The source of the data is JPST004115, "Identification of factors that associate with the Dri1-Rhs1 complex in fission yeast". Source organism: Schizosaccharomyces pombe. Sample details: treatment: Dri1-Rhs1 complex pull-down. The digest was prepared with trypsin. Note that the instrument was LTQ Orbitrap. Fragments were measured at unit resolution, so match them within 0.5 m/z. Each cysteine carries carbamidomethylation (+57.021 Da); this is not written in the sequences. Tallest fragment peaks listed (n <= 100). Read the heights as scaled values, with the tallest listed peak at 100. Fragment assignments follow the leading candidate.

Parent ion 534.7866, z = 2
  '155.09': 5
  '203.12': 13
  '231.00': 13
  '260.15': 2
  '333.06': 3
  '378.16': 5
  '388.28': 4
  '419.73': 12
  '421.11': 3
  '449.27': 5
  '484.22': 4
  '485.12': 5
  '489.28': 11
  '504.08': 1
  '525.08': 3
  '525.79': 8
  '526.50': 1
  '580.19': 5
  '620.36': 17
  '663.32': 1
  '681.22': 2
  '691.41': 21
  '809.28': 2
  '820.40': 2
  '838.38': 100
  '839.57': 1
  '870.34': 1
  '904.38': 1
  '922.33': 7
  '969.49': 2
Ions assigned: 260.15 -> y2, 388.28 -> y3, 489.28 -> y4, 620.36 -> y5, 691.41 -> y6, 838.38 -> y7, 419.73 -> y7++, 485.12 -> y8++, 231.00 -> b2, 378.16 -> b3, 449.27 -> b4, 580.19 -> b5, 681.22 -> b6, 809.28 -> b7, 922.33 -> b8, 820.40 -> y7-H2O, 663.32 -> b6-H2O, 904.38 -> b8-H2O, 203.12 -> a2, 421.11 -> a4, 525.79 -> parent-H2O++, 839.57 -> y7 M+1
What it could be:
- VMFAMTQIK, 99%
Elemental formula: C48H81N11O12S2; Calculated mass: 1067.5508 Da; Share of listed intensity explained: 92%; Protein match: Small ribosomal subunit protein uS13A (rps1801, P0CT66); Location: 26-34; Taxon: Schizosaccharomyces pombe; Precursor neutral mass: 1067.559 Da